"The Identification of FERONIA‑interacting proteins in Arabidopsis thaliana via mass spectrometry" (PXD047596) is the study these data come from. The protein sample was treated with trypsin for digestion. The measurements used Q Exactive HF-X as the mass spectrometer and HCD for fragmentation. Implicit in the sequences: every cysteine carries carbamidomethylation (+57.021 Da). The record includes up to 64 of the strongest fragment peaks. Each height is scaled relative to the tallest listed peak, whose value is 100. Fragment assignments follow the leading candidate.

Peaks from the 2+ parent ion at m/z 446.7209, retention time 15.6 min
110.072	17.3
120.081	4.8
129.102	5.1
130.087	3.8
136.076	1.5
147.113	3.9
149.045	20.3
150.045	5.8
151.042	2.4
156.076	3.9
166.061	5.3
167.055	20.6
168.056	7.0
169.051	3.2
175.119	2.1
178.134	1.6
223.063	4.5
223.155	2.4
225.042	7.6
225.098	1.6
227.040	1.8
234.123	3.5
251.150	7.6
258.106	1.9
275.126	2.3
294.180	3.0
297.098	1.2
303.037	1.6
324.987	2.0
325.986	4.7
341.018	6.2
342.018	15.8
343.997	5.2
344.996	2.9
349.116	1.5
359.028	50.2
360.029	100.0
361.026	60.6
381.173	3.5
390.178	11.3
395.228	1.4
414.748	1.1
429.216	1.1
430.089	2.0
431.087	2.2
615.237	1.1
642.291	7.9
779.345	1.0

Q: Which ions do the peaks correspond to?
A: [(147.113, "y1"), (294.180, "y2"), (395.228, "y3"), (642.291, "y5"), (779.345, "y6"), (390.178, "y6^2"), (251.150, "b2"), (129.102, "y1-H2O"), (130.087, "y1-NH3"), (381.173, "y6-H2O^2"), (223.155, "a2"), (110.072, "immonium H"), (120.081, "immonium F")]

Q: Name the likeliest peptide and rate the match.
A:
1. LHSCTFK (very likely)

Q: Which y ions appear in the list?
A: y1, y2, y3, y5 and y6.

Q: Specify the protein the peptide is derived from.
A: Large ribosomal subunit protein eL31z (RPL31A, Q9SLL7), residues 24 to 30 (shared; other genes: 1).

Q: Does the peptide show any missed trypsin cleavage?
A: There are none.

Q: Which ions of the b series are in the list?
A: b2.